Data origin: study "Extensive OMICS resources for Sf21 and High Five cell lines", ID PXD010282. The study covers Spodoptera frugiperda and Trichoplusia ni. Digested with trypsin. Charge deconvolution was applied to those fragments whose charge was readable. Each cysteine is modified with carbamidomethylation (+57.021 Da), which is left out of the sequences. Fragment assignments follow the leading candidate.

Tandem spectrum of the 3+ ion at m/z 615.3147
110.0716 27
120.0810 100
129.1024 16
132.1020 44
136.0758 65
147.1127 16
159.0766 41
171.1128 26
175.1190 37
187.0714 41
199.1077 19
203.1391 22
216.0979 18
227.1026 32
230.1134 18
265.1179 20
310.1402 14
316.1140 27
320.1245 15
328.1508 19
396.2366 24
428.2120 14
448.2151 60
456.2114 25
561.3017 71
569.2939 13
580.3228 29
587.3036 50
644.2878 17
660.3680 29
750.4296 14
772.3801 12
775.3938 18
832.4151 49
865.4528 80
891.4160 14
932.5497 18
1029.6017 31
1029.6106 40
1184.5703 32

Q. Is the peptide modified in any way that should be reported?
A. Nope.

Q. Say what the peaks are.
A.
175.1190  y1
448.2151  y4
561.3017  y5
660.3680  y6
775.3938  y7
832.4151  y8
396.2366  b4
580.3228  b6
750.4296  b8
865.4528  b9
1184.5703  b12
216.0979  y4-17^2+
171.1128  internal-LG
320.1245  internal-GDF
120.0810  F immonium

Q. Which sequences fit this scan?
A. RPAAPSLGDFGDVLGSER, probability 0.99

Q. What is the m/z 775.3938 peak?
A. mz=775.3938; ion=y7; description=the last 7 residues (DVLGSER), charge 1+

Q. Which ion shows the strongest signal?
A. m/z 120.0810, ion F immonium, the immonium ion of phenylalanine.

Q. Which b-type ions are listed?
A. b4, b6, b8, b9 and b12.

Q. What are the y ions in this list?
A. y1, y4, y5, y6, y7 and y8.